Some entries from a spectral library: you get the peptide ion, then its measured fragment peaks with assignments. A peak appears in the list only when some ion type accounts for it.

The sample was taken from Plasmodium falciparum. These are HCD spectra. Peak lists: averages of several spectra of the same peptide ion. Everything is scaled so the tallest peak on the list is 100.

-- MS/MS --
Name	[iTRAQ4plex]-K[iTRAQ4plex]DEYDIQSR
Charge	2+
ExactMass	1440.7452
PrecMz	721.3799
Peak m/z      rel. int. (%) ion
145.1085      11            cleaved tag
158.0917      8             y1-NH3
470.2368      23            b5²⁺
503.2930      100           y4
526.7781      6             b6²⁺
532.3326      23            b2
590.8091      7             b7²⁺
618.3193      7             y5
661.3764      8             b3
712.3735      7             precursor-H2O²⁺
712.8755      12            precursor-H2O²⁺ M+1
781.3829      9             y6
910.4260      18            y7
939.4646      29            b5
1025.4513     8             y8
P(correct): 0.99

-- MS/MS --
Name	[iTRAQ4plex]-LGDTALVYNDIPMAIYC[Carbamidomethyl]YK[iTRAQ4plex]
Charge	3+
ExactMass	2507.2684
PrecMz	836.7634
Peak m/z      rel. int. (%) ion
136.0757      43            immonium Y
145.1086      6             cleaved tag
201.1058      22            internal PM-CO
229.1006      22            internal PM
278.1137      8             internal YN
291.2150      36            y1
300.1377      14            internal PMA
393.1408      10            internal YND
430.2422      39            b3
454.2784      40            y2
513.2786      12            b4-H2O
531.2907      11            b4
574.3328      6             a5
584.3162      23            b5-H2O
595.2977      12            y8²⁺
597.2812      6             y3-NH3
602.3270      74            b5
614.3093      55            y3
687.4171      11            a6
697.3993      4             b6-H2O
715.4111      100           b6
777.3724      59            y4
786.4847      5             a7
814.4796      76            b7
890.4568      18            y5
961.4938      18            y6
977.5430      7             b8
1189.5869     11            y8
1206.6136     6             b10
P(correct): 0.99

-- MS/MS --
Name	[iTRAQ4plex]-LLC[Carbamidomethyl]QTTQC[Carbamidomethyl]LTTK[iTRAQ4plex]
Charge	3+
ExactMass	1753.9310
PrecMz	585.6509
Peak m/z      rel. int. (%) ion
145.1094      89            cleaved tag
230.1984      9             a1
258.1938      19            b1
291.2156      100           y1
371.2784      23            b2
392.2641      60            y2
438.7411      5             y6-H2O²⁺
493.3124      72            y3
503.3161      7             a3
531.3108      19            b3
588.3860      4             y4-H2O
606.3969      23            y4
659.3697      20            b4
742.4054      11            b5-H2O
760.4169      6             b5
766.4274      14            y5
843.4486      5             b6-H2O
877.4627      4             y6-NH3
P(correct): 0.99

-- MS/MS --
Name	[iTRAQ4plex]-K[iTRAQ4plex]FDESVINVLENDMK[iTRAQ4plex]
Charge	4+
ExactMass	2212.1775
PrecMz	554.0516
Peak m/z      rel. int. (%) ion
102.0553      12            immonium E
145.1082      14            cleaved tag
215.1400      8             internal LE-CO
228.1353      18            internal IN
243.1350      8             internal LE
291.2160      92            y1
340.2058      20            b3²⁺
404.7274      11            b4²⁺
422.2572      83            y2
439.2385      23            b5-H2O²⁺
448.2436      68            b5²⁺
488.7729      40            b6-H2O²⁺
497.7782      99            b6²⁺
537.2849      17            y3
611.3423      100           b8²⁺
634.3015      7             y4-NH3
651.3283      27            y4
660.8772      14            b9²⁺
679.4051      11            b3
762.3587      11            y5-H2O
763.3470      14            y5-NH3
780.3720      27            y5
877.4712      11            b5-H2O
895.4796      14            b5
976.5390      10            b6-H2O
994.5498      21            b6
1107.6361     7             b7
P(correct): 0.99